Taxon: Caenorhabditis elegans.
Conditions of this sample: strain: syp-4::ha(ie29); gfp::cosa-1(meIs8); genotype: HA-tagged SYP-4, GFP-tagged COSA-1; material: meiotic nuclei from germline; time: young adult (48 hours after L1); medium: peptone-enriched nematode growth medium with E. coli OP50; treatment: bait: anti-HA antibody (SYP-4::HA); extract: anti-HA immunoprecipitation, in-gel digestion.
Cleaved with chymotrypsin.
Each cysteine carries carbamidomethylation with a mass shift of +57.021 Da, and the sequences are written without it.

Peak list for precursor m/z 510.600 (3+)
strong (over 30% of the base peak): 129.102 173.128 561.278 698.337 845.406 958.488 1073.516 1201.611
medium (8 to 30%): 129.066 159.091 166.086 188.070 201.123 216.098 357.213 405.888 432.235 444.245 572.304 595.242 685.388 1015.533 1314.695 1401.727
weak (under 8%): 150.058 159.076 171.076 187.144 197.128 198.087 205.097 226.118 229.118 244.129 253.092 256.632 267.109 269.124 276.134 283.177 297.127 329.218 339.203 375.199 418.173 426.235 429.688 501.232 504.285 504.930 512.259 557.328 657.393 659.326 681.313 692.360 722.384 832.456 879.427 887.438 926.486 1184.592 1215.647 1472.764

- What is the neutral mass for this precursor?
  The m/z less the proton mass (1.00728), all multiplied by 3, is 1528.778 Da.

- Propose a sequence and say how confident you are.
  GASIKDIFHERAW
How sure: 0.99

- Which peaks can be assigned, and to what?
  y5 (698.337) | y9 (1201.611) | y6 (845.406) | y8 (1073.516) | y4 (561.278) | int(SI-CO) (173.128) | y7 (958.488) | y11 (1401.727) | b3 (216.098) | y3 (432.235) | b2 (129.066) | b6 (572.304) | y10 (1314.695) | int(SIKD) (444.245) | immonium W (159.091) | int(SI) (201.123) | int(IKD) (357.213) | b7 (685.388) | int(KD) (244.129) | y9-NH3 (1184.592) | y1 (205.097) | y12 (1472.764) | b3-H2O (198.087) | y2 (276.134) | b8 (832.456) | y5-NH3 (681.313) | y11-H2O++ (692.360) | a7 (657.393) | int(HE) (267.109) | int(SIK) (329.218) | int(AS) (159.076) | int(DI) (229.118) | int(KDIF) (504.285)